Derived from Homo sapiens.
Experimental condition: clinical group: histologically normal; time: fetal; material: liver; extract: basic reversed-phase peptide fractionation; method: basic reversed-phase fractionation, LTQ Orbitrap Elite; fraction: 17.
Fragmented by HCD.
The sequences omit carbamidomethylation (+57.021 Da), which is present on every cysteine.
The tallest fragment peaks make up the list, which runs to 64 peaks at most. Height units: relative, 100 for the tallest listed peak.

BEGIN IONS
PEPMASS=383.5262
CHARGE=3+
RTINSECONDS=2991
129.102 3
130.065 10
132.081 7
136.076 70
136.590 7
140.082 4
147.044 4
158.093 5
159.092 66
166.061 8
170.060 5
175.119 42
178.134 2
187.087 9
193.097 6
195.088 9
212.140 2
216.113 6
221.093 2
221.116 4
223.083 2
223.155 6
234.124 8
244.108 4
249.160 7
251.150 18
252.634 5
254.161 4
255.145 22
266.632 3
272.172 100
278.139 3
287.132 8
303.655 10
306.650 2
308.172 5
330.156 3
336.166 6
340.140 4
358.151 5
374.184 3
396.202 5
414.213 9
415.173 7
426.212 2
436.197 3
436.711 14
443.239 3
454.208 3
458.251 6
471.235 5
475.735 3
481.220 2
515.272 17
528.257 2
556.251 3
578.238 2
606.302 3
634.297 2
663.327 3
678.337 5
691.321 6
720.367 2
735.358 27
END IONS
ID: YLHGYGWPR 99%
Chemical formula: C56H73N15O12
Calculated mass: 1147.5563 Da
Mass error: +0.4 ppm
Share of listed intensity explained: 79%
Backbone bonds with an ion: 7 of 8
Protein: Peroxisomal bifunctional enzyme (EHHADH, Q08426)
Protein positions: 650-658
Taxon: Homo sapiens
Neutral mass: 1147.557 Da
Assignments: 175.119 (y1); 272.172 (y2); 136.590 (y2++); 458.251 (y3); 515.272 (y4); 678.337 (y5); 735.358 (y6); 436.711 (y7++); 414.213 (b3); 471.235 (b4); 634.297 (b5); 691.321 (b6); 158.093 (y1-NH3); 254.161 (y2-H2O); 255.145 (y2-NH3); 221.116 (y3-NH3++); 396.202 (b3-H2O); 249.160 (a2); 443.239 (a4); 606.302 (a5); 663.327 (a6); 193.097 (internal GY-CO); 195.088 (internal HG); 216.113 (internal GW-CO); 221.093 (internal GY); 223.155 (internal LH-CO); 244.108 (internal GW); 251.150 (internal LH); 308.172 (internal LHG); 358.151 (internal HGY); 415.173 (internal HGYG); 136.076 (Y immonium); 159.092 (W immonium)